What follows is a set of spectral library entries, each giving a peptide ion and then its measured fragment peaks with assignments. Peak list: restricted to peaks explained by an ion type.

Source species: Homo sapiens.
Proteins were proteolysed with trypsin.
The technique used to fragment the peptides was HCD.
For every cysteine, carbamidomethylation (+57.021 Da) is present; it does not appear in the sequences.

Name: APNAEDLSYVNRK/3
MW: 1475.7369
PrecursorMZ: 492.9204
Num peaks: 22
129.102 98 y1-H2O
136.076 711 imm Y
141.102 285 a2
158.091 80 internal NA-CO
169.099 82 b2
183.113 119 internal LS-H2O
186.089 90 internal NA
201.124 114 internal LS
212.103 142 internal PN
283.141 167 b3
316.116 142 internal AED
383.714 233 y6^2+
417.255 480 y3
440.256 133 y7^2+
469.240 758 y12^3+
516.323 757 y4
527.209 383 internal PNAED
597.811 183 y10^2+
654.835 999 y11^2+
679.385 652 y5
766.422 965 y6
994.538 196 y8
Chance of being right: 99%

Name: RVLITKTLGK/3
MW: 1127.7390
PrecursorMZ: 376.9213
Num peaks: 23
129.103 999 y1-H2O
130.087 280 y1-NH3
147.113 348 y1
186.124 136 y2-H2O
204.135 439 y2
228.183 59 a2
256.178 206 b2
317.219 217 y3
341.267 233 a3
369.261 874 b3
370.917 84 p-H2O^3+
406.772 66 b7^2+
418.266 394 y4
454.350 310 a4
482.346 427 b4
528.351 53 y5-H2O
546.361 174 y5
555.398 124 a5
565.382 109 b5-H2O
583.393 181 b5
629.399 60 y6-H2O
647.409 254 y6
711.489 107 b6
Chance of being right: 99%

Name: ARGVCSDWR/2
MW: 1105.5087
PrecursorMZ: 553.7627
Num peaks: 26
112.087 18 imm R-NH3
158.093 27 y1-NH3
159.092 58 imm W
175.119 99 y1
211.119 73 b2-NH3
228.146 31 b2
268.141 27 b3-NH3
344.172 57 y2-NH3
361.198 999 y2
363.097 16 internal CSD
367.210 15 b4-NH3
384.236 11 b4
509.729 22 y8-NH3^2+
544.266 11 b5
544.758 17 p-H2O^2+
545.249 18 p-NH3^2+
563.259 12 y4
603.304 11 a6
631.302 12 b6
723.287 49 y5
728.314 19 b7-H2O
729.299 20 b7-NH3
746.325 922 b7
822.353 12 y6
879.378 112 y7
932.407 19 b8
Chance of being right: 99%

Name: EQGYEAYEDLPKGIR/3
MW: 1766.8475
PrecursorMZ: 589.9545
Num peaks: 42
136.075 862 imm Y
173.091 47 internal EA-CO
175.118 110 y1
193.096 454 internal GY-CO
201.086 71 internal EA
207.112 154 internal AY-CO
221.091 217 internal GY
226.153 57 internal PK
235.106 98 internal AY
240.096 475 b2-H2O
241.079 66 b2-NH3
258.107 79 b2
265.117 89 internal YE-CO
285.688 96 y5^2+
293.111 194 internal YE
297.118 377 b3-H2O
342.228 73 y6^2+
345.222 152 y3
346.138 45 internal YEA-H2O
350.132 149 internal GYE
364.149 102 internal YEA
399.743 97 y7^2+
408.137 159 internal YED
421.167 79 internal GYEA
455.259 68 y8-H2O^2+
460.180 66 b4-H2O
464.263 188 y8^2+
473.316 76 y4
479.174 68 internal AYED
545.795 508 y9^2+
570.369 999 y5
581.314 589 y10^2+
636.829 322 y11-H2O^2+
645.835 431 y11^2+
683.452 437 y6
727.365 59 y12^2+
755.876 285 y13^2+
798.477 419 y7
909.509 44 y8-H2O
927.521 452 y8
1090.584 277 y9
1161.620 135 y10
Chance of being right: 99%

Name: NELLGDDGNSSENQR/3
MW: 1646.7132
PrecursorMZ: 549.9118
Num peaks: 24
102.055 397 imm E
173.055 116 internal GD
175.119 447 y1
199.180 246 internal LL-CO
216.097 522 a2
226.082 257 b2-H2O
227.174 92 internal LL
244.092 999 b2
288.081 139 internal GDD
303.177 143 y2
329.181 94 a3
339.164 92 b3-H2O
357.176 940 b3
400.191 114 y3-NH3
417.220 621 y3
470.261 132 b4
528.248 153 y4-H2O
529.233 118 y4-NH3
546.261 665 y4
633.293 850 y5
637.763 97 y12-NH3^2+
702.314 102 y6-H2O
720.327 603 y6
874.357 96 y8-NH3
Chance of being right: 99%